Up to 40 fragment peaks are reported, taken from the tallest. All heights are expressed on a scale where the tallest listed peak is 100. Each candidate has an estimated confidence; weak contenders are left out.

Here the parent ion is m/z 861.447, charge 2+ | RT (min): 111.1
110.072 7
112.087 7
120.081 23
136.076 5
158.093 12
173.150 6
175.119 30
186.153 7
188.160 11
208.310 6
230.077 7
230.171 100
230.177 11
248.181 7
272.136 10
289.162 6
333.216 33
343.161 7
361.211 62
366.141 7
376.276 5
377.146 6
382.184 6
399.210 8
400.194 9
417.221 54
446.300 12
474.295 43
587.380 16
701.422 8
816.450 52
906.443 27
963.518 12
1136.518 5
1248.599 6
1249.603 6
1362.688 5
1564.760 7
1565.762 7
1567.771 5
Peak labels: 175.12 is y1; 289.16 is y2; 417.22 is y3; 906.44 is y7; 1248.60 is y10; 361.21 is b1; 474.30 is b2; 587.38 is b3; 701.42 is b4; 816.45 is b5; 963.52 is b6; 158.09 is y1-NH3; 272.14 is y2-NH3; 399.21 is y3-H2O; 400.19 is y3-NH3; 333.22 is a1; 446.30 is a2; 230.08 is int. ND; 343.16 is int. LND; 377.15 is int. NDF; 112.09 is R-NH3 immonium; 120.08 is F immonium; 230.17 is cleaved tag; 1249.60 is y10 isotope
Peptide: (tmt)-MLLNDFLNDQNR
Posterior probability: 99%
Modified residues: a TMT 6/10/11-plex tag on the N-terminus
Elemental formula: C71[13C]4H121N20[15N]O23S
Theoretical neutral mass: 1720.8769 Da
Intensity explained: 84%
Backbone bonds with an ion: 9 of 11
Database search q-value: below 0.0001
Taxon: Homo sapiens
Observed mass: 1720.879 Da
Residues whose order the peaks leave open: L7-D9

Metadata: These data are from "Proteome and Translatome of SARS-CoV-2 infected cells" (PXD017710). Origin (species): Homo sapiens. Human cells were infected with SARS-CoV-2 and their proteome and translatome were profiled at 2, 6, 10 and 24 hours after infection. Samples were multiplexed with TMT labelling, with a bridge channel of control sample, and the pooled multiplex was fractionated by high-pH reversed-phase chromatography. Conditions of this sample: run type: fraction series; material: cells; fraction: 6. Enzyme used for proteolysis: trypsin. Fragmentation by HCD; spectra measured on Q Exactive HF.